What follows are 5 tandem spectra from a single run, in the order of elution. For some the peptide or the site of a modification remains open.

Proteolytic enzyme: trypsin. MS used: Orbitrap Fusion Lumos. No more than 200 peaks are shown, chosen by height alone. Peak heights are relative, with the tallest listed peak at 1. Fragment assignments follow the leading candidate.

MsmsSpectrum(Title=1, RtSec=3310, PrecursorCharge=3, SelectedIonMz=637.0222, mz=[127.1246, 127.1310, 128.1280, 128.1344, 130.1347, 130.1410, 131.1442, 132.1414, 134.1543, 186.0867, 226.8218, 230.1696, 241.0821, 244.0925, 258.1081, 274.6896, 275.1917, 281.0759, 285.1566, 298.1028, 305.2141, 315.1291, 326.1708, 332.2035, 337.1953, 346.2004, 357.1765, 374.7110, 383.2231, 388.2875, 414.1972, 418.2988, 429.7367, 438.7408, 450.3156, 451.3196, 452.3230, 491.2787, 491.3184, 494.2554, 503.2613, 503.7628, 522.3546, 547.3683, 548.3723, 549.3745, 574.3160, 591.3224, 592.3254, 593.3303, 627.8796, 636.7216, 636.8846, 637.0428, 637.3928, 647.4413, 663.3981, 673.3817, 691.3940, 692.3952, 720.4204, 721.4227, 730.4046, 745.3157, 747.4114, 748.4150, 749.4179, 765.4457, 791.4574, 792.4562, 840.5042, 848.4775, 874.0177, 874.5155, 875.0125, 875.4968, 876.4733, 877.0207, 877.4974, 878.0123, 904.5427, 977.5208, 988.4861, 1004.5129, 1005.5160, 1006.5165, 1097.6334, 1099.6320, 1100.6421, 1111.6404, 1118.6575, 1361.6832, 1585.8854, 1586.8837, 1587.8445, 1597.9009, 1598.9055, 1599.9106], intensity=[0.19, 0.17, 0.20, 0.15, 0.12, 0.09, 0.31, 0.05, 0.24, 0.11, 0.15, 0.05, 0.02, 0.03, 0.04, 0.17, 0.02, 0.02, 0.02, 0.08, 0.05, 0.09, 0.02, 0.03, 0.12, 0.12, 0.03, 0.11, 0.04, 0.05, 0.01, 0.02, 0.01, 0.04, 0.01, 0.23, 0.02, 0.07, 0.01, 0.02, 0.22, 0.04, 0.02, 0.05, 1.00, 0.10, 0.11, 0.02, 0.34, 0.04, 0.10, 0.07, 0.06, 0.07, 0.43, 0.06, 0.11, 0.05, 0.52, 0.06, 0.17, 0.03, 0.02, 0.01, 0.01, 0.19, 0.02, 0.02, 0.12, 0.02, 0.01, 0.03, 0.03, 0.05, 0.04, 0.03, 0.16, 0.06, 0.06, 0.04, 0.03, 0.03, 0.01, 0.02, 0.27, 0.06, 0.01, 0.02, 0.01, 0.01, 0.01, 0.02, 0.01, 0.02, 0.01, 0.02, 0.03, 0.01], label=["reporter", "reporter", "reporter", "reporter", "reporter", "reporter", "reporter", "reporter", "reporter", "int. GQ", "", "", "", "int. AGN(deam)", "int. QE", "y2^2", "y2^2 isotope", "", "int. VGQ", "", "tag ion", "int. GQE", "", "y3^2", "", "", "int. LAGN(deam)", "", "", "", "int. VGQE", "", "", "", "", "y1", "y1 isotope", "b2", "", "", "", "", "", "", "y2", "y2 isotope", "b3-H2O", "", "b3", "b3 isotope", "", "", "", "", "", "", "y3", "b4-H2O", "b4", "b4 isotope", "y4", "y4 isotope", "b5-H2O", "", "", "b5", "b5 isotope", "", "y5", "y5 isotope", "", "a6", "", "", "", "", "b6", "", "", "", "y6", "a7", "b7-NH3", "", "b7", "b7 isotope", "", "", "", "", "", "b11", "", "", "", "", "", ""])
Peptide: (tmtpro)-GETVGQELAGN(deam)PK(tmtpro) - almost certain, 99%

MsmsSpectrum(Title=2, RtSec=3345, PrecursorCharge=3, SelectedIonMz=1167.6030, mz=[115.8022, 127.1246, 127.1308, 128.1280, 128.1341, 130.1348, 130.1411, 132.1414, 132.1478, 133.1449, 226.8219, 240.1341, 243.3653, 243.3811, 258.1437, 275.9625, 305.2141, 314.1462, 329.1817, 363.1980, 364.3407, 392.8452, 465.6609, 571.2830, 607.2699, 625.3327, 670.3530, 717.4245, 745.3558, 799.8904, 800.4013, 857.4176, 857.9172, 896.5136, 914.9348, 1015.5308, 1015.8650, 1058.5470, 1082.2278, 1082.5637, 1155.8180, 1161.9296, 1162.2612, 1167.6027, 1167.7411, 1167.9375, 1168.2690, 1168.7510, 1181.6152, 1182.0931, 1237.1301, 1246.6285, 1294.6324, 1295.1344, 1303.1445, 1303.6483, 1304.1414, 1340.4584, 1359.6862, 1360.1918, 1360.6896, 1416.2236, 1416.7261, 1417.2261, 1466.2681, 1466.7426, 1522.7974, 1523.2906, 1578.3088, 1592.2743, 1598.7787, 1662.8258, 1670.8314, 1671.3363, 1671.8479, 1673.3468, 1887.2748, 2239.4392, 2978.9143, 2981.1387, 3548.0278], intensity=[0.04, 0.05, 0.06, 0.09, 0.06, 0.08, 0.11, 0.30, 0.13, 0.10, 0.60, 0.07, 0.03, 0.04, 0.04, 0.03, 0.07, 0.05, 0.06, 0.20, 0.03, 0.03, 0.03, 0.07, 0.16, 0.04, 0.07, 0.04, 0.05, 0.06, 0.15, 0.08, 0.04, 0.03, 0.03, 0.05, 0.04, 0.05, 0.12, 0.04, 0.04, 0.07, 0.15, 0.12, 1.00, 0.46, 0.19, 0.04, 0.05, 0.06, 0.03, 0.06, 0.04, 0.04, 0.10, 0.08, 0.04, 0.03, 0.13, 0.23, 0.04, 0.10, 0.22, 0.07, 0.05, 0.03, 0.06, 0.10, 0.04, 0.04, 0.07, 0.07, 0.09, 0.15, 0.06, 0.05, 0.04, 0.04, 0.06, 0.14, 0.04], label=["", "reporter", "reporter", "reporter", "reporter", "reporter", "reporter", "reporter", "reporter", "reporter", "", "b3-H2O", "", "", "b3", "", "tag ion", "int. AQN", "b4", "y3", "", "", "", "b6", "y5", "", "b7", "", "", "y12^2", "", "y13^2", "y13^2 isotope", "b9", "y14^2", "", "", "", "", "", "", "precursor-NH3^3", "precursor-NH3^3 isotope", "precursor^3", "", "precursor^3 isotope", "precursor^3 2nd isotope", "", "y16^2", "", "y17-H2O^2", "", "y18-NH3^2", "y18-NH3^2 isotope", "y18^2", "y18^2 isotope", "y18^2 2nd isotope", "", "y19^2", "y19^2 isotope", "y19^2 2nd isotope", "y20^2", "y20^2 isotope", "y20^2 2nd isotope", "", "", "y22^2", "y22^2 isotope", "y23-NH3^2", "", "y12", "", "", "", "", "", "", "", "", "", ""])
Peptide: ASVAQNVILNETK(tmtpro)DDATGNK(tmtpro)TDEDSTR - almost certain, 99%

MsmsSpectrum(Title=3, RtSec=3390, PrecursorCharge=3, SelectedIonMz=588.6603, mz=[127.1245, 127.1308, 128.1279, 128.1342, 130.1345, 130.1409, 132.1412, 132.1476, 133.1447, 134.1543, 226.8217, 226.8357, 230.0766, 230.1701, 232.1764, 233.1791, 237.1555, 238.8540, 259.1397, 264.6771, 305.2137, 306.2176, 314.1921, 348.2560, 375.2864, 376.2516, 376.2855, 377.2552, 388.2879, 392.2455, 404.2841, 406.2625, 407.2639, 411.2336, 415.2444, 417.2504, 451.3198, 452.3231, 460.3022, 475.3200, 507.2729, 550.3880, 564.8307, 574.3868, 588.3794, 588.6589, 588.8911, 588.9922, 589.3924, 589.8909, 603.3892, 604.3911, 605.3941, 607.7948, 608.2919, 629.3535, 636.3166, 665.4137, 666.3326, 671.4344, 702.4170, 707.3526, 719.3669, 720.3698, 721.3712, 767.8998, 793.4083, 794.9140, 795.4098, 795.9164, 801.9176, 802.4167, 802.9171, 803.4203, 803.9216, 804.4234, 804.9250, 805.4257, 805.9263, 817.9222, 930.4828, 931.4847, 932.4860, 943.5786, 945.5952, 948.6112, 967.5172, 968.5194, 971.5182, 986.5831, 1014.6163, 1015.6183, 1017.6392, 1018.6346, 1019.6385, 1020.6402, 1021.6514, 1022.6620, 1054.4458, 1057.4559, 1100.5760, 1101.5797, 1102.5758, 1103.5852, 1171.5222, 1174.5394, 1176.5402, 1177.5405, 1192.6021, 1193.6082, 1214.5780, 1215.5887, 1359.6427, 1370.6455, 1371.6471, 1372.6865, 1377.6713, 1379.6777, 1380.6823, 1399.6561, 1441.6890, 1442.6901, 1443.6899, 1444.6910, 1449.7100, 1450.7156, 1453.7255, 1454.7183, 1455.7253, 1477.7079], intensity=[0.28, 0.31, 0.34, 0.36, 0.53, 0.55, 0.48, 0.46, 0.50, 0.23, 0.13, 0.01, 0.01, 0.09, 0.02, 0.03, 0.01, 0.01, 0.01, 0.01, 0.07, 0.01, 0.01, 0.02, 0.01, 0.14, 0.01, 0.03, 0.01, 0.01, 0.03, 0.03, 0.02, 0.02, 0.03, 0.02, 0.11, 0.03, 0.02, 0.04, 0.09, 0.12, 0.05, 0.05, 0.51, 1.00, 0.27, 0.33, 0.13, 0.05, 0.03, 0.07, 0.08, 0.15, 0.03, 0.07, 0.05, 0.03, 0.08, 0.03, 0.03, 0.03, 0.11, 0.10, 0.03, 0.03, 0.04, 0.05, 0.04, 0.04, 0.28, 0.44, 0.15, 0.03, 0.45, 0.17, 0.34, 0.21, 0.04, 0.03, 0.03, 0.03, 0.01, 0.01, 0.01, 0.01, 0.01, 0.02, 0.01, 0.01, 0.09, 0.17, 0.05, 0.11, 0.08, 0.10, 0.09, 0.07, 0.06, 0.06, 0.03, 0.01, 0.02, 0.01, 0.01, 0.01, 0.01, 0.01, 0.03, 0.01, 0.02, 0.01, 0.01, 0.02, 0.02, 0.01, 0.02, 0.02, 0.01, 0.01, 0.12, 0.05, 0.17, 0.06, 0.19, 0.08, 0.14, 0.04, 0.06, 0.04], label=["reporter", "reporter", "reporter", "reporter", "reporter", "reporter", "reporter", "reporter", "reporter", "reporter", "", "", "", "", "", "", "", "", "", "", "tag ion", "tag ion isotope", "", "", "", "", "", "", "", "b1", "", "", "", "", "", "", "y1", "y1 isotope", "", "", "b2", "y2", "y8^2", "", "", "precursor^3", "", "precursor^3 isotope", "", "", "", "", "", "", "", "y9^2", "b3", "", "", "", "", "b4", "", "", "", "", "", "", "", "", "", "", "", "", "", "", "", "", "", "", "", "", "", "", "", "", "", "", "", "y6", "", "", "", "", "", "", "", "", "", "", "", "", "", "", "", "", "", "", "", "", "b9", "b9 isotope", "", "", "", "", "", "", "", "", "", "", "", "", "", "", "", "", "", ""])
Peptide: (tmtpro)-SDEAATVVDVK(tmtpro) plus a sodium ion in place of a proton (+21.982 Da), site not determined - about even, 40%

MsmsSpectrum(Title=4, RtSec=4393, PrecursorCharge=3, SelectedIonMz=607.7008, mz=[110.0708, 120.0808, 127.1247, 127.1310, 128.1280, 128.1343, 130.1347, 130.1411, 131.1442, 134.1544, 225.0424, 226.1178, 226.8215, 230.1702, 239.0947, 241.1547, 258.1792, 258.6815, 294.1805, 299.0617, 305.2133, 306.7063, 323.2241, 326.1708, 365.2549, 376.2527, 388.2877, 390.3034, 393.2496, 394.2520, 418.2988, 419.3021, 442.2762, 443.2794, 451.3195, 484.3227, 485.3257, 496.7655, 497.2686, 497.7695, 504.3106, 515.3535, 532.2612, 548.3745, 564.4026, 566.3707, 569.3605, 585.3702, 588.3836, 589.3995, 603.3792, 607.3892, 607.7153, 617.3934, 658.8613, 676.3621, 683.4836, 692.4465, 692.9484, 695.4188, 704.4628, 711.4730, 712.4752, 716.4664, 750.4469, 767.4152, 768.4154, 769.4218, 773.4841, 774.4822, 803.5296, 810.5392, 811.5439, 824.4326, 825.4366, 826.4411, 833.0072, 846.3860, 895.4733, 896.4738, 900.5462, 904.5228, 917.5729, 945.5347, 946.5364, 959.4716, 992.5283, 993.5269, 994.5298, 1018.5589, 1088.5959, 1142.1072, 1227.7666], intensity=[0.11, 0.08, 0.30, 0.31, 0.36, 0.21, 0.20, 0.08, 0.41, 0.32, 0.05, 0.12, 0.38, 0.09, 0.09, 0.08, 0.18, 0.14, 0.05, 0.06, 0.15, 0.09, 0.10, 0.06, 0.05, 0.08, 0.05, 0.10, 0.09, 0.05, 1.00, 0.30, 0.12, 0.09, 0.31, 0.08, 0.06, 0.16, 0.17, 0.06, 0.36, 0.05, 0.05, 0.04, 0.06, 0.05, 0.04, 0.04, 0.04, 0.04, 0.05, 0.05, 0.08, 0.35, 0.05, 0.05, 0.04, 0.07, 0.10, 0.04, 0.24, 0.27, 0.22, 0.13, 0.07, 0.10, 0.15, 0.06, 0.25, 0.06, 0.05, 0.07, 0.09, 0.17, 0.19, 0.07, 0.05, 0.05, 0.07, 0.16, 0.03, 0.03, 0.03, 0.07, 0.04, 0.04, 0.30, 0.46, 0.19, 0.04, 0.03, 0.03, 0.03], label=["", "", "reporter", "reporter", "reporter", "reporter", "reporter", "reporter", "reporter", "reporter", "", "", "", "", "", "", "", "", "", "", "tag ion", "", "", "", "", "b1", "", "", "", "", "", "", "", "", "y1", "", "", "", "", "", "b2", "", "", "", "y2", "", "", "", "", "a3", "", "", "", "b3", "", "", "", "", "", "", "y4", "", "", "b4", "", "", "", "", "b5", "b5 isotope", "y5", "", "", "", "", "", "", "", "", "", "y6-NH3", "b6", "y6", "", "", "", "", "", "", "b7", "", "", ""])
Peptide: (tmtpro)-AQIVGMNVGT(-h2o)LK(tmtpro) - highly likely, 90%

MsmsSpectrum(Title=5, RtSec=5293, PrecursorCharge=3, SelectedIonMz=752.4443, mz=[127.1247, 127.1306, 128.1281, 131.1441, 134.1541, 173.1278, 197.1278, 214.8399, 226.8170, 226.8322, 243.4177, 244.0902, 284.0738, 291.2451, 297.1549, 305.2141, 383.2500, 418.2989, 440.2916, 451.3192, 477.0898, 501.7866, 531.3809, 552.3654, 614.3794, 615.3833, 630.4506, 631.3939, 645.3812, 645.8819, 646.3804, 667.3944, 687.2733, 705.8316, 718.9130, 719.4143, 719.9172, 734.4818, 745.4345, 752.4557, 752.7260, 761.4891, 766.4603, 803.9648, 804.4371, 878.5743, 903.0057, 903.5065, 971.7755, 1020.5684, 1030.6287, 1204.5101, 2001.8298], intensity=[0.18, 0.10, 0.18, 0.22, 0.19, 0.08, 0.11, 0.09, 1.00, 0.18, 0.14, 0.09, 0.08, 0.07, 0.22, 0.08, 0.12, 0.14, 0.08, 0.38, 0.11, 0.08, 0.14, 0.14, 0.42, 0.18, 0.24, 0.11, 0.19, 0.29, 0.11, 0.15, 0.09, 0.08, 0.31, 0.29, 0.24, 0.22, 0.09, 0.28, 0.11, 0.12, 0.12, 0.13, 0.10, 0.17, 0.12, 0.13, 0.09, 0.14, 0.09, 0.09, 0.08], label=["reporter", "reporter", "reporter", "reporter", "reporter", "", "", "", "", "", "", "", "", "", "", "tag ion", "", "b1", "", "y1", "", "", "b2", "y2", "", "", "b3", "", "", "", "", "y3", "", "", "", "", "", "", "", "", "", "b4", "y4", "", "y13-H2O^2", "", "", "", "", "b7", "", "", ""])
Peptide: (tmtpro)-ILVMSN(deam)GLVSGIVDTK(tmtpro) - highly likely, 90%